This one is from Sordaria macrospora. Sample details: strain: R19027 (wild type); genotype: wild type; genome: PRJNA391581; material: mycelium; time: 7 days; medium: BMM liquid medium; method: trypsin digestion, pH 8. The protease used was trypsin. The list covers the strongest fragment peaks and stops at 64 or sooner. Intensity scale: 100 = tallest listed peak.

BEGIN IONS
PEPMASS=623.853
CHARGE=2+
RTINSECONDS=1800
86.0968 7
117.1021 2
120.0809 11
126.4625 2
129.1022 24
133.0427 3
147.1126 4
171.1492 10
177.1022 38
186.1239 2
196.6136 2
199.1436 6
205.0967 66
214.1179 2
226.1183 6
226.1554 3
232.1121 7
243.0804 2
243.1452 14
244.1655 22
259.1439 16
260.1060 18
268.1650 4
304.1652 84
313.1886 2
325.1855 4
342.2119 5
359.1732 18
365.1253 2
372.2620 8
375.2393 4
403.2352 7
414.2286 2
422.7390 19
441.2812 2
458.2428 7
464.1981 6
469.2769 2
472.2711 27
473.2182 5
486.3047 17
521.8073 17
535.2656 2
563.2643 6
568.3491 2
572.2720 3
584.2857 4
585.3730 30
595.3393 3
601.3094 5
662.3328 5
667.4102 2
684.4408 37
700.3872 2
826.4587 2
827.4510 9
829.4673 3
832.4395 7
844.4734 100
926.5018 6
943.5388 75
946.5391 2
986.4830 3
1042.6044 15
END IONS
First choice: GFVVC(cam)VVNKPK (0.99)
PTMs: carbamidomethylation on C5; Formula: C57H95N15O14S; Share of listed intensity explained: 89%; Bonds covered: 10 of 10; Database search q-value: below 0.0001; Protein match: UV excision repair protein RAD23 (SMACR_02013, A0A8S8ZUM0); Taxon: Sordaria macrospora; Observed mass: 1245.691 Da
Fragment matches: 147.1126 is y1, 244.1655 is y2, 372.2620 is y3, 486.3047 is y4, 585.3730 is y5, 684.4408 is y6, 844.4734 is y7, 422.7390 is y7^2+, 943.5388 is y8, 472.2711 is y8^2+, 1042.6044 is y9, 521.8073 is y9^2+, 595.3393 is y10^2+, 205.0967 is b2, 304.1652 is b3, 403.2352 is b4, 563.2643 is b5, 662.3328 is b6, 129.1022 is y1-H2O, 226.1554 is y2-H2O, 469.2769 is y4-NH3, 568.3491 is y5-NH3, 667.4102 is y6-NH3, 827.4510 is y7-NH3, 414.2286 is y7-NH3^2+, 177.1022 is a2, 375.2393 is a4, 535.2656 is a5, 171.1492 is internal-VV-CO, 186.1239 is internal-VN-CO, 199.1436 is internal-VV, 214.1179 is internal-VN, 232.1121 is internal-VC(cam)-CO, 243.1452 is internal-NK, 260.1060 is internal-VC(cam), 313.1886 is internal-VVN, 342.2119 is internal-VNK, 359.1732 is internal-VVC(cam), 441.2812 is internal-VVNK, 458.2428 is internal-VVC(cam)V, 473.2182 is internal-C(cam)VVN, 120.0809 is imm F, 133.0427 is imm C(cam)